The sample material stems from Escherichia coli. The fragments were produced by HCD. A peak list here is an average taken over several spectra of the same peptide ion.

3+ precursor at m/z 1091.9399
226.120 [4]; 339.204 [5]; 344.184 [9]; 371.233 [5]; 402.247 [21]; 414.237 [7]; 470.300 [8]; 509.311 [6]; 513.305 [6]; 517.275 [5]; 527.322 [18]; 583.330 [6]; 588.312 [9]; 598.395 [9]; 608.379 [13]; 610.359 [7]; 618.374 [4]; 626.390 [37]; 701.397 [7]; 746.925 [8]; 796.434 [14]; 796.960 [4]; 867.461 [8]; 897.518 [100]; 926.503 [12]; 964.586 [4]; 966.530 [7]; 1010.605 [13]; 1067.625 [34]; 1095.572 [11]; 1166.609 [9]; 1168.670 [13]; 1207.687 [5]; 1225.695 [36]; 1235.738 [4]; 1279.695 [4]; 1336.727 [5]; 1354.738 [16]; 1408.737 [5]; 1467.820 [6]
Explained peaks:
| m/z | ion |
|---|---|
| 402.247 | y4+ |
| 517.275 | y5+ |
| 588.312 | y6+ |
| 701.397 | y7+ |
| 897.518 | y9+ |
| 1010.605 | y10+ |
| 1067.625 | y11+ |
| 1168.670 | y12+ |
| 1225.695 | y13+ |
| 1354.738 | y14+ |
| 1467.820 | y15+ |
| 1207.687 | y13-H2O+ |
| 1336.727 | y14-H2O+ |
| 608.379 | b7-NH3+ |
Rank 1: AVKVGIGPGSITAVADAVEALEGTGIPVIADGGIR [probable, 90%]
Molecular formula: C144H245N39O47
Calculated mass: 3272.7980 Da
Share of listed intensity explained: 56%
Bonds covered: 11 of 34